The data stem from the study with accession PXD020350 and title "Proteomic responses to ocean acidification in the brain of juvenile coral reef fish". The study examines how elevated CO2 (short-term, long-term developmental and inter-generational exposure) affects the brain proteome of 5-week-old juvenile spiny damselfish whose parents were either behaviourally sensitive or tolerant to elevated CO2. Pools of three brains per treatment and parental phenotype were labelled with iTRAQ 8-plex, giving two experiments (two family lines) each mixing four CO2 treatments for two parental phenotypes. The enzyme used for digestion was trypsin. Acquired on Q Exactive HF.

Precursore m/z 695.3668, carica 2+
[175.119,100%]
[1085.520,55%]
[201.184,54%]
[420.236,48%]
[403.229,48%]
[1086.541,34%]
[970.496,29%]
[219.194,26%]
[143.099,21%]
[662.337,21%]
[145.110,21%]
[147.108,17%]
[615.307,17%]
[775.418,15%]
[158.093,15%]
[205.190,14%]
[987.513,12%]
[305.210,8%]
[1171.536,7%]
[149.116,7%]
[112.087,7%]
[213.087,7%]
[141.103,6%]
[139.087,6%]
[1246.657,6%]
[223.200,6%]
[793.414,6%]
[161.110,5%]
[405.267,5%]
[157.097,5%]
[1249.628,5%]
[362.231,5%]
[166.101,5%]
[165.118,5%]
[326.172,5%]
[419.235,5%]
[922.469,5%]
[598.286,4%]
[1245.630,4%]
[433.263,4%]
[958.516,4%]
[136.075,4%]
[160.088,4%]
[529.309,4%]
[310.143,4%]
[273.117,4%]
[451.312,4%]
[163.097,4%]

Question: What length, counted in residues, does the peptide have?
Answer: 10 residues.

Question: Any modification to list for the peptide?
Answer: Yes, it bears an iTRAQ 8-plex tag on the N-terminus.

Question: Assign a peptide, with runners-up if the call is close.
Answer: (+304.21)-DGGQLPDLDR 99%

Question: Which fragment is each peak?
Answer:
112.09  imm R-17
158.09  y1-17
175.12  y1
213.09  PD internal
273.12  y2-17
305.21  intact tag
326.17  LPD internal
403.23  y3
420.24  b1
598.29  y5-17
615.31  y5
662.34  b4
775.42  b5
970.50  y9
987.51  b7

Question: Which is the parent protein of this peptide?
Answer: Cell adhesion molecule 2a (A0A3Q1H6C6), residues 268 to 277 (not unique: other genes encoding it, 2).

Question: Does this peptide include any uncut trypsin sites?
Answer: None were missed.

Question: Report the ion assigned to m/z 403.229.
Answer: m/z 403.229 is due to y3, that is, the last 3 residues (LDR), charge 1+.